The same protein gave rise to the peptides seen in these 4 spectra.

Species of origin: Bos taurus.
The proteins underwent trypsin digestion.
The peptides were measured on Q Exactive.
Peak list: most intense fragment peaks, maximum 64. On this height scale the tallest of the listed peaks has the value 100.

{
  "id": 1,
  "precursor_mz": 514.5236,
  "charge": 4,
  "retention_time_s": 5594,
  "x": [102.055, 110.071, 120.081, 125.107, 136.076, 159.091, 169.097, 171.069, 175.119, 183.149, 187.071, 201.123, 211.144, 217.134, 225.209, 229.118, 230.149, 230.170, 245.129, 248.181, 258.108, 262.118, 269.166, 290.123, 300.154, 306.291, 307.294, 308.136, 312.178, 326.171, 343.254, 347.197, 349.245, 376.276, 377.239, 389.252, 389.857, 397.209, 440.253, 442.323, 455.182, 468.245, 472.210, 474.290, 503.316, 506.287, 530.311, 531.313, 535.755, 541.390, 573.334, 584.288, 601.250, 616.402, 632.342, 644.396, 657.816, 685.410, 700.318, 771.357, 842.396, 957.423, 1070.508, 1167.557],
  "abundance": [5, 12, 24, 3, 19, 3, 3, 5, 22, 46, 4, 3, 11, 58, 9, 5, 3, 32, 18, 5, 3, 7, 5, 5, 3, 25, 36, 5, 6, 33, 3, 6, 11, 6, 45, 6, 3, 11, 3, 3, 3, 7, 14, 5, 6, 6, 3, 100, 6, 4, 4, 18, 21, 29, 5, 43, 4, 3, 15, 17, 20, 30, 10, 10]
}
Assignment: [TMT6plex]-FPGIPFPLDAAVEC[Carbamidomethyl]HR
Certainty: confident, 99%
Ions assigned: 531.31: b3, 217.13: internal PF-CO, 183.15: internal IP-CO, 377.24: b1, 644.40: b4, 326.17: internal PLD, 230.17: tag ion, 957.42: y8, 616.40: a4, 120.08: imm(F), 175.12: y1, 601.25: y4, 842.40: y7, 245.13: internal PF, 584.29: y10^2+, 771.36: y6, 700.32: y5, 472.21: y3, 110.07: imm(H), 349.25: a1, 397.21: internal PLDA, 211.14: internal IP, 1167.56: y10, 1070.51: y9, 468.25: internal PLDAA, 535.76: y9^2+, 312.18: y2, 503.32: a3, 102.06: imm(E), 229.12: internal LD, 474.29: b2, 657.82: y11^2+, 187.07: internal DA, 201.12: internal LD-CO, 258.11: internal DAA, 389.86: y10^3+, 455.18: y3-NH3, 300.15: internal LDA

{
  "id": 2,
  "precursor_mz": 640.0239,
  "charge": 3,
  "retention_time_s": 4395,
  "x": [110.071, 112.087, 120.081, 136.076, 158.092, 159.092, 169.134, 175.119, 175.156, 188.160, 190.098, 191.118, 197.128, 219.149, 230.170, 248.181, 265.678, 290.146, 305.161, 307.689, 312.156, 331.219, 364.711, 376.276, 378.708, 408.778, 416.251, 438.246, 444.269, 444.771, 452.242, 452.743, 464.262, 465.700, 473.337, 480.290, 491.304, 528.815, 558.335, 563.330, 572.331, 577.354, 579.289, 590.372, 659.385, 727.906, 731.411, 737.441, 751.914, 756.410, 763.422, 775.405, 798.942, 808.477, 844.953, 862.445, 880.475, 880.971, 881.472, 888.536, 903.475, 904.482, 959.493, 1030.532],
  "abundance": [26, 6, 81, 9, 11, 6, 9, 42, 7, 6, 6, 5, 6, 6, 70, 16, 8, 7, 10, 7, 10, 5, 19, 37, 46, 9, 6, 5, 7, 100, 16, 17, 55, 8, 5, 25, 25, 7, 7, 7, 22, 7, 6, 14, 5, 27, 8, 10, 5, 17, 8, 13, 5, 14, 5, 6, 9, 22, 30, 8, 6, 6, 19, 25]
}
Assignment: [TMT6plex]-WK[TMT6plex]DAPSPVDAAFR
Certainty: confident, 99%
Ions assigned: 444.77: b3^2+, 120.08: imm(F), 230.17: tag ion, 464.26: y4, 175.12: y1, 727.91: b9^2+, 1030.53: y10, 480.29: b4^2+, 572.33: b6^2+, 959.49: y9, 775.41: y7, 158.09: y1-NH3, 305.16: y2-NH3, 312.16: internal PVD, 169.13: internal PV-CO, 888.54: b3, 763.42: b10^2+, 290.15: y5^2+, 563.33: b6-H2O^2+, 528.82: b5^2+, 579.29: y5, 416.25: b1, 159.09: imm(W), 862.45: y8, 112.09: imm(R-NH3), 197.13: internal PV, 798.94: b11^2+, 751.91: y12^2+

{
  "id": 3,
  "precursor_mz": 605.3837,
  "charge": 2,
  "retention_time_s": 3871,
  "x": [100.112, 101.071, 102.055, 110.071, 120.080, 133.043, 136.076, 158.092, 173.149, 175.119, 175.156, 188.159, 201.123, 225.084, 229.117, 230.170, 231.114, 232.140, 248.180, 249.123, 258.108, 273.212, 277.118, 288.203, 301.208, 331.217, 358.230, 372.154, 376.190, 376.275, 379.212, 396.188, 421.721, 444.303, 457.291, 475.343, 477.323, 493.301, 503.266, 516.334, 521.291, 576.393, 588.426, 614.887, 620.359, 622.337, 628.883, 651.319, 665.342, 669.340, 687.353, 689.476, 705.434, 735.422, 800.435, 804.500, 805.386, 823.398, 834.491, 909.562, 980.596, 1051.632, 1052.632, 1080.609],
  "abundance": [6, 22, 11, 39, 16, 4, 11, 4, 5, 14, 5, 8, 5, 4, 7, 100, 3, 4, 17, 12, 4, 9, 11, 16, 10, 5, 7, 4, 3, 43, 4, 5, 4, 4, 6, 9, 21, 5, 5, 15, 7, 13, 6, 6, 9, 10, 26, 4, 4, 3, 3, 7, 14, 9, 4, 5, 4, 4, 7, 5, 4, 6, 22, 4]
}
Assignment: [TMT6plex]-AGYTLVK[TMT6plex]
Certainty: confident, 99%
Ions assigned: 230.17: tag ion, 376.28: y1, 136.08: imm(Y), 301.21: b1, 622.34: b4, 735.42: b5, 475.34: y2, 273.21: a1, 358.23: b2, 521.29: b3, 834.49: b6, 689.48: y4, 588.43: y3, 493.30: a3, 909.56: y6

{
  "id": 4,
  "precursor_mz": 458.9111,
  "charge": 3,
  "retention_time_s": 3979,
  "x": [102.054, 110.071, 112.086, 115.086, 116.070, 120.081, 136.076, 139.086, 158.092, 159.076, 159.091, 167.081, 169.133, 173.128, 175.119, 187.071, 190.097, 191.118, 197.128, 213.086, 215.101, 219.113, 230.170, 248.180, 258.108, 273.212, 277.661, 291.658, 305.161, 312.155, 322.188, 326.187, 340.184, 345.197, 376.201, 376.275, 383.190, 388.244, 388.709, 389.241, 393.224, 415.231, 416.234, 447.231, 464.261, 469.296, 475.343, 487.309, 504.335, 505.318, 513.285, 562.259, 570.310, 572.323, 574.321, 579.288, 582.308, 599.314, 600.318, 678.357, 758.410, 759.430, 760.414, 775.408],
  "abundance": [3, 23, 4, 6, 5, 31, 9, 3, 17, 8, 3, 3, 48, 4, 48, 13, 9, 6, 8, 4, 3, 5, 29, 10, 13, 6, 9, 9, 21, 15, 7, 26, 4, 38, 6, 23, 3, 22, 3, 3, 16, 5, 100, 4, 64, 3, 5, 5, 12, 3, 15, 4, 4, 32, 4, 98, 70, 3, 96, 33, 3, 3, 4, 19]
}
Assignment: [TMT6plex]-DAPSPVDAAFR
Certainty: confident, 99%
Ions assigned: 416.23: b2, 579.29: y5, 600.32: b4, 582.31: b4-H2O, 464.26: y4, 175.12: y1, 169.13: internal PV-CO, 345.20: b1, 678.36: y6, 572.32: a4, 120.08: imm(F), 230.17: tag ion, 305.16: y2-NH3, 775.41: y7, 158.09: y1-NH3, 393.22: y3, 312.16: internal PVD, 513.29: b3, 187.07: internal DA, 258.11: internal DAA, 197.13: internal PV, 159.08: internal DA-CO, 322.19: y2, 191.12: internal AF-CO, 376.20: y3-NH3, 219.11: internal AF, 562.26: y5-NH3, 112.09: imm(R-NH3), 447.23: y4-NH3, 215.10: internal VD, 383.19: internal PVDA

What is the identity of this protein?
Hemopexin (HPX, Q3SZV7).

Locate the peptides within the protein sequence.
WKDAPSPVDAAFR (92-104), DAPSPVDAAFR (94-104), FPGIPFPLDAAVECHR (137-152), AGYTLVK (326-332).

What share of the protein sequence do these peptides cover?
The peptides cover 36 of the 459 residues, i.e. 8%.